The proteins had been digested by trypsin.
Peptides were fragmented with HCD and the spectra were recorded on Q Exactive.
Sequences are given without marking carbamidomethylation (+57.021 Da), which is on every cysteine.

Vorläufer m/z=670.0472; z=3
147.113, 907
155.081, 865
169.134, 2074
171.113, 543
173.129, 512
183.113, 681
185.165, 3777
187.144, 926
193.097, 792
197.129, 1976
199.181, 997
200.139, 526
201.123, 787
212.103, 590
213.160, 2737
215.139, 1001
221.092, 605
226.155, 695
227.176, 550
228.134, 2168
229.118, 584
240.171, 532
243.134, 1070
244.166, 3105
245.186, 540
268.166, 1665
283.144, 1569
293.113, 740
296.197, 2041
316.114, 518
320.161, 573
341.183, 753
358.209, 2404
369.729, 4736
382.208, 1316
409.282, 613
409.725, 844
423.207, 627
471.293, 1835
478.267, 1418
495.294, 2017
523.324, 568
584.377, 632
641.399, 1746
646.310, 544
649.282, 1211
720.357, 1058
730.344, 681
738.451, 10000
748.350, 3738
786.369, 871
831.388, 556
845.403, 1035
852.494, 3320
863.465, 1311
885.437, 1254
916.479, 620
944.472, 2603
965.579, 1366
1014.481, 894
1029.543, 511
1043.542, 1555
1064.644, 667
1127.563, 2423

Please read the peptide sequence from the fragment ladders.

Precursor (3+) at m/z 670.0472: neutral mass 2007.120 Da.

Here is the y series, read from the C-terminus and starting from water plus a proton (19.018):
y1 147.113: +128.095 = K
y2 244.166: +97.053 = P
y3 358.209: +114.043 = N
y4 471.293: +113.084 = L/I
y5 584.377: +113.084 = L/I
y6 641.399: +57.022 = G
y7 738.451: +97.052 = P
y8 852.494: +114.043 = N
y9 965.579: +113.085 = L/I
y10 1064.644: +99.065 = V
Last y ion to whole peptide (MH+): 943.48 = residues left unassigned

b series | from N-terminus | start H+ (1.007):
b? 320.161: +319.154 = a gap consistent with R + Y
b? 748.350: +428.189 = residues left unassigned
b? 845.403: +97.053 = P
b? 944.472: +99.069 = V
b? 1043.542: +99.070 = V

Putting the steps together: <319.154><428.189>PVVLNPGLLNPK. This is not a full sequence. L stands for leucine or isoleucine, which have the same mass.

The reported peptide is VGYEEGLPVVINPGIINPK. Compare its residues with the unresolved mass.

319.154 Da is VGY, whose residues add up to 319.153.
428.189 Da is EEGL, whose residues add up to 428.191.
Its calculated mass is 2007.104 Da, and the precursor gives 2007.120.

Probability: 0.99
Peaks accounted for: 738.451 (y7), 369.729 (y7²⁺), 185.165 (internal VI-CO), 748.350 (b7), 852.494 (y8), 244.166 (y2), 213.160 (internal VI), 944.472 (b9), 358.209 (y3), 228.134 (internal IN), 169.134 (internal PV-CO), 296.197 (internal PVV), 495.294 (internal PGIIN), 197.129 (internal PV), 471.293 (y4), 641.399 (y6), 268.166 (internal GLP), 1043.542 (b10), 965.579 (y9), 382.208 (internal INPG), 720.357 (a7), 845.403 (b8), 199.181 (internal II-CO), 147.113 (y1), 155.081 (internal PG), 193.097 (internal GY-CO), 341.183 (y3-NH3), 293.113 (internal YE), 226.155 (y2-H2O), 730.344 (b7-H2O), 1064.644 (y10), 584.377 (y5), 916.479 (a9), 409.282 (internal LPVV), 221.092 (internal GY), 212.103 (internal NP), 320.161 (b3), 523.324 (internal PVVIN), 227.176 (internal II), 171.113 (internal GL), 200.139 (internal IN-CO), 316.114 (internal EEG)